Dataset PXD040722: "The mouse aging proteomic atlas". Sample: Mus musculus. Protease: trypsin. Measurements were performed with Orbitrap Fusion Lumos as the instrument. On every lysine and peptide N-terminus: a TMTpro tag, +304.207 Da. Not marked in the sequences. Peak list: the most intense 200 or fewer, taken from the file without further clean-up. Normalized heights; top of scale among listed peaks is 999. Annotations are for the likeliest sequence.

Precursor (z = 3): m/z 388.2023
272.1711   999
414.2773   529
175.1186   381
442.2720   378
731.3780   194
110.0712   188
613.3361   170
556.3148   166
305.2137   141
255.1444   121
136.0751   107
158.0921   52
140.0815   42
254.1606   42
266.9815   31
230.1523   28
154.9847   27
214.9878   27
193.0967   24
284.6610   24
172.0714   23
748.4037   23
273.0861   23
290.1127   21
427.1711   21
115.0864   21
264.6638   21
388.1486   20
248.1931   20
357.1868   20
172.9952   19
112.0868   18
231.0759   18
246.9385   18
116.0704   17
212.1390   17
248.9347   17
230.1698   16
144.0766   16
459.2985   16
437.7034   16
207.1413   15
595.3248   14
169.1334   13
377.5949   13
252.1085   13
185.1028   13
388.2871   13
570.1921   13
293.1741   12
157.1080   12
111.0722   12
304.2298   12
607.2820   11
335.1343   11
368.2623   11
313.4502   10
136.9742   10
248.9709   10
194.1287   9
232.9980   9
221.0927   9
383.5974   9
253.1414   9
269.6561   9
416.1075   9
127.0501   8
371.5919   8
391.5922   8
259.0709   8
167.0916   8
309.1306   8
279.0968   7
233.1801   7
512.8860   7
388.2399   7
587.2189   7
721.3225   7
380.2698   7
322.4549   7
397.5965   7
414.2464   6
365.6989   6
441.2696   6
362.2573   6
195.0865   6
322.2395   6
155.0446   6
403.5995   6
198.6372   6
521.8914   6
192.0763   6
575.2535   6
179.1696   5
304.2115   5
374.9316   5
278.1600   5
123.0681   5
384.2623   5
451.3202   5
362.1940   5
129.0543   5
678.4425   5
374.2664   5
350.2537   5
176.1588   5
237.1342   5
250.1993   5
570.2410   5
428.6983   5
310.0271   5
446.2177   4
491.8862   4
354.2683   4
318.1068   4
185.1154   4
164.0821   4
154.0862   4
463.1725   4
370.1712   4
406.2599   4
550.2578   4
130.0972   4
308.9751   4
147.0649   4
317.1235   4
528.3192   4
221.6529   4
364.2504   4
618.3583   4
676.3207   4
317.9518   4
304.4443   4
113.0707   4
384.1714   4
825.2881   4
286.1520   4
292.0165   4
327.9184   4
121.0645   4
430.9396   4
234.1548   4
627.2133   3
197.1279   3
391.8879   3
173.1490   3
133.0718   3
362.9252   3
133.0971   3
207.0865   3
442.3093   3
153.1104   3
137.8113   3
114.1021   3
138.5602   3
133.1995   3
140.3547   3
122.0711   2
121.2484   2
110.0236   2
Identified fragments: 175.1186 [y1], 272.1711 [y2], 550.2578 [y4], 607.2820 [y5], 721.3225 [y6], 442.2720 [b1], 556.3148 [b2], 613.3361 [b3], 446.2177 [b5^2], 157.1080 [y1-H2O], 158.0921 [y1-NH3], 254.1606 [y2-H2O], 255.1444 [y2-NH3], 370.1712 [y3-NH3], 269.6561 [b2-H2O^2], 595.3248 [b3-H2O], 437.7034 [b5-NH3^2], 414.2773 [a1], 528.3192 [a2], 144.0766 [int(NG-CO)], 172.0714 [int(NG)], 193.0967 [int(GY-CO)], 221.0927 [int(GY)], 279.0968 [int(YD)], 335.1343 [int(NGY)], 110.0712 [H immonium], 112.0868 [R-NH3 immonium], 136.0751 [Y immonium], 305.2137 [whole tag]
Match: HNGYDPR
Reliability: highly likely
Lower-ranked matches: none close
Modified residues: only the fixed ones
Molecular formula: C44[13C]7H76N14[15N]2O15
Theoretical neutral mass: 1161.5852 Da
Share of listed intensity explained: 72%
Neutral mass: 1161.585 Da